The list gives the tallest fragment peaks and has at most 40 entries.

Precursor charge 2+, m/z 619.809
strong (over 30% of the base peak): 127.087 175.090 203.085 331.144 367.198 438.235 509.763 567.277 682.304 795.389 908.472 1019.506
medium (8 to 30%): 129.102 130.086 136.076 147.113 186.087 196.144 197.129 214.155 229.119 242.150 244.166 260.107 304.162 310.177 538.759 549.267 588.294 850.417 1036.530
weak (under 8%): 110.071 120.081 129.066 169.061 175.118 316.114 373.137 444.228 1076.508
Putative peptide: AMQILDEAGYK
Match probability: 99%
Modified residues: none
Matched intensity: 79%
Bond coverage: 9 of 10
Precursor neutral mass: 1237.603 Da
Order taken from the database: A1-M2
Peak labels:
internal AG	129.066
y1-H2O	129.102
y1-NH3	130.086
Y immonium	136.076
y1	147.113
a2	175.090
b2	203.085
internal QI-CO	214.155
internal LD	229.119
internal QI	242.150
internal MQ	260.107
y2	310.177
internal DEA	316.114
b3	331.144
y3	367.198
internal DEAG	373.137
y4	438.235
b4	444.228
y9-H2O++	509.763
y5-H2O	549.267
y5	567.277
y6	682.304
y7	795.389
y8	908.472
y9-NH3	1019.506
y9	1036.530

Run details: The proteins underwent trypsin digestion. The measurements used Orbitrap Exploris 480 as the mass spectrometer and HCD for fragmentation.